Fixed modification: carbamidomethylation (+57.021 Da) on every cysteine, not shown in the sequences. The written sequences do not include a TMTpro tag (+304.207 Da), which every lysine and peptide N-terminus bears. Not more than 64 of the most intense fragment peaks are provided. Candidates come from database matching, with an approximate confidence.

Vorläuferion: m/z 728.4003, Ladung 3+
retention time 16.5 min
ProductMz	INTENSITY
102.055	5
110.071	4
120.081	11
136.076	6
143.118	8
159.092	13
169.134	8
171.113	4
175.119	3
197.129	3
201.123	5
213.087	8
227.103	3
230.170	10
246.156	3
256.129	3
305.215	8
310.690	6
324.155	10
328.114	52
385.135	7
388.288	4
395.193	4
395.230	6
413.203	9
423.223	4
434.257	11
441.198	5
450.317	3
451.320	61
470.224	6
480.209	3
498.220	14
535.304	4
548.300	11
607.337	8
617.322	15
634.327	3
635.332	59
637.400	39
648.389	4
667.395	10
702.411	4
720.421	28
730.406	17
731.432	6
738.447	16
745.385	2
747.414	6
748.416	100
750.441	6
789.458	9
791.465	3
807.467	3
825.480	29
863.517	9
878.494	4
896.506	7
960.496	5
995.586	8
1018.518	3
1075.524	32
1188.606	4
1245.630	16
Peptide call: ENSIPDDIGISTWK
How sure: 0.99
Competing matches: none
Modified residues: only the fixed ones; Chemical formula: C85[13C]14H157N19[15N]4O31; Calculated monoisotopic mass: 2182.1767 Da; Mass error: +1.1 ppm; Explained intensity: 77%; Backbone bonds with an ion: 12 of 13; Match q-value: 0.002; Protein: All trans-polyprenyl-diphosphate synthase PDSS2 (Pdss2, Q33DR3); Order taken from the database: P5-D6
Peak identities: b4+ at 748.416, y1+ at 451.320, b3+ at 635.332, int PDD at 328.114, y2+ at 637.400, b7+ at 1075.524, y4+ at 825.480, a4+ at 720.421, b4-H2O+ at 730.406, y3+ at 738.447, b9+ at 1245.630, b3-H2O+ at 617.322, int PDDIG at 498.220, imm W at 159.092, b1+ at 434.257, b2+ at 548.300, int SIPD at 413.203, cleaved tag at 305.215, a3+ at 607.337, int IG-CO at 143.118, y6+ at 995.586, int PD at 213.087, y2-NH3++ at 310.690, imm E at 102.055, b6+ at 960.496, int IPDD at 441.198, int SI at 201.123, b8+ at 1188.606, int IG at 171.113, y4-H2O+ at 807.467

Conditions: Origin (species): Mus musculus. Conditions of this sample: material: hematopoietic progenitor cells; extract: total proteome; mixed genotypes: Csnk1a1 wild type, heterozygous floxed, haploinsufficient, E98V mutant; fraction: 28. The proteins were cleaved with trypsin. The instrument was Orbitrap Exploris 480, and the fragmentation method was HCD.